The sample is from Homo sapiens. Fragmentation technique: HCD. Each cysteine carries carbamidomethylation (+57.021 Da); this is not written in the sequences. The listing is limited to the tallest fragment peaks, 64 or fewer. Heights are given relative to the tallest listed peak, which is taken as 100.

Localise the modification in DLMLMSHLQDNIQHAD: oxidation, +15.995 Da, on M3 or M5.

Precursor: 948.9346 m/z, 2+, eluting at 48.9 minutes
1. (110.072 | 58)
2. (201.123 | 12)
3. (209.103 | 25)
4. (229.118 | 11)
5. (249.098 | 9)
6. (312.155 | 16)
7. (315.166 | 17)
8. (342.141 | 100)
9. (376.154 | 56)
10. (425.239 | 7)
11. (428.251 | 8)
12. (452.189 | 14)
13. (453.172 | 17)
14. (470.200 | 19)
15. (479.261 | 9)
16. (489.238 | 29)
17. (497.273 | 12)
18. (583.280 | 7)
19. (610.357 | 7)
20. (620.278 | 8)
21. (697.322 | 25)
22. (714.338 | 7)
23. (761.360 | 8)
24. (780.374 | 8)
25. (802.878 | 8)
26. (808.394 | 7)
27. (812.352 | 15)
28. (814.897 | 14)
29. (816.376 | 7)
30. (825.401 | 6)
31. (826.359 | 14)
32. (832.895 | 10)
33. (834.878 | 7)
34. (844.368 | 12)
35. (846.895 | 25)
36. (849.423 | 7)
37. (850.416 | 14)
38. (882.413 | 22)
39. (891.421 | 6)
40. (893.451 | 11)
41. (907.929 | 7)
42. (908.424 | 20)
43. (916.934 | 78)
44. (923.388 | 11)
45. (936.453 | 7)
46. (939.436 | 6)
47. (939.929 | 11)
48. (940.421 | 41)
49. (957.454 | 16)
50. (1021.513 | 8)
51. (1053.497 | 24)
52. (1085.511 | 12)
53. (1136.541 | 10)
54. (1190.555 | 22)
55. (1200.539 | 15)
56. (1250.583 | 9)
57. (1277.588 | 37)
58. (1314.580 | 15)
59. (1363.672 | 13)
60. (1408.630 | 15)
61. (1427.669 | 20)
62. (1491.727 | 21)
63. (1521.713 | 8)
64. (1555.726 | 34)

It is on M3, making the peptide DLM(+15.99)LMSHLQDNIQHAD. It is M3, and not M5, that fits b3 at 376.154, b4 at 489.238 and y12 at 1408.630.

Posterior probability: 99%
Ion assignments: [(342.141, "y3"), (470.200, "y4"), (583.280, "y5"), (697.322, "y6"), (812.352, "y7"), (940.421, "y8"), (1053.497, "y9"), (1190.555, "y10"), (1277.588, "y11"), (1408.630, "y12"), (1521.713, "y13"), (761.360, "y13(2+)"), (834.878, "y14(2+)"), (891.421, "y15(2+)"), (229.118, "b2"), (376.154, "b3"), (489.238, "b4"), (620.278, "b5"), (844.368, "b7"), (957.454, "b8"), (1085.511, "b9"), (1200.539, "b10"), (1314.580, "b11"), (1427.669, "b12"), (714.338, "b12(2+)"), (1555.726, "b13"), (846.895, "b14(2+)"), (882.413, "b15(2+)"), (452.189, "y4-18"), (453.172, "y4-17"), (923.388, "y8-17"), (802.878, "y14-64(2+)"), (312.155, "b3-64"), (425.239, "b4-64"), (780.374, "b7-64"), (826.359, "b7-18"), (893.451, "b8-64"), (939.436, "b8-18"), (1021.513, "b9-64"), (1136.541, "b10-64"), (1250.583, "b11-64"), (1363.672, "b12-64"), (1491.727, "b13-64"), (201.123, "a2"), (816.376, "a7"), (916.934, "prec-64(2+)"), (939.929, "prec-18(2+)"), (209.103, "HA internal"), (110.072, "immonium H")]